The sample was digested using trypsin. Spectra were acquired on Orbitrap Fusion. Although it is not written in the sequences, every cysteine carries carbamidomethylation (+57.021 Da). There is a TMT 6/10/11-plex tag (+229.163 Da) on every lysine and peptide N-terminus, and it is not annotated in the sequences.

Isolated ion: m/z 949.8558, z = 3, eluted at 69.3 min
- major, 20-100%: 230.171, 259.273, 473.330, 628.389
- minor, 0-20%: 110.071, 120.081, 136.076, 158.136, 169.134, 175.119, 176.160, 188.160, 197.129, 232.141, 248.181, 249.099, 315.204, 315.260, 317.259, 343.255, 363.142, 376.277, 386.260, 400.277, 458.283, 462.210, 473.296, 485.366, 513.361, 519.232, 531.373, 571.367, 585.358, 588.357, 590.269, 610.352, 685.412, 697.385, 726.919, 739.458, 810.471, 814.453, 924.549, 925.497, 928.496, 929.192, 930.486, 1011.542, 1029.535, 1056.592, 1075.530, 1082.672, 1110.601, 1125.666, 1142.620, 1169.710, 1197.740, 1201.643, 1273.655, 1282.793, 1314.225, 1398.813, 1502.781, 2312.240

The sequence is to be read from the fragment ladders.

With a charge of 3+, the precursor at m/z 949.8558 amounts to 2846.546 Da as a neutral molecule.

The y ladder begins at 19.018 (water plus a proton) and is read from the C-terminus:
y1 376.277: +357.259 = K(+229.16)
y2 473.330: +97.053 = P
y3 588.357: +115.027 = D
y5 1082.672: +494.315 = possibly H + K(+229.16)
y6 1169.710: +87.038 = S
y7 1282.793: +113.083 = L/I
Taking the last y ion from MH+ leaves 1564.76 = an unresolved gap

b series, N-terminal residue first, counted from a proton (1.007):
b1 343.255: +342.248 = L/I with the terminal +229.16
b2 400.277: +57.022 = G
b3 513.361: +113.084 = L/I
b4 628.389: +115.028 = a gap consistent with D
b5 685.412: +57.023 = G
b6 814.453: +129.041 = E
b7 928.496: +114.043 = N
b8 1075.530: +147.034 = M(+15.99)

Across the two ladders, b 1075.530 to the complement of y 1282.793: 490.24 = an unresolved gap

Together the steps give LGL[115.028]GENM(ox)[490.24]LS[494.315]DPK, with each open stretch written as its mass. Mass does not tell L from I, so L stands for either.

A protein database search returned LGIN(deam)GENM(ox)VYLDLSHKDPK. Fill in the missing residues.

Gap 115.028 -> N(deam) (115.027)
Gap 490.24 -> VYLD (490.243)
Gap 494.315 -> HK(tmt) (494.317)
Whole peptide: calculated 2846.546 Da, measured 2846.546.

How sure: almost certain, 99%
Peaks accounted for: imm H = 110.071, imm Y = 136.076, whole tag = 230.171, a1 = 315.260, b1 = 343.255, y1 = 376.277, b2 = 400.277, KD internal = 473.296, y2 = 473.330, a3 = 485.366, b3 = 513.361, y6 2+ = 585.358, y3 = 588.357, HKD internal = 610.352, b4 = 628.389, b5 = 685.412, SHKD internal = 697.385, b6 = 814.453, b7 = 928.496, b8 = 1075.530, y5 = 1082.672, y15 2+ = 1110.601, y6 = 1169.710, y7 = 1282.793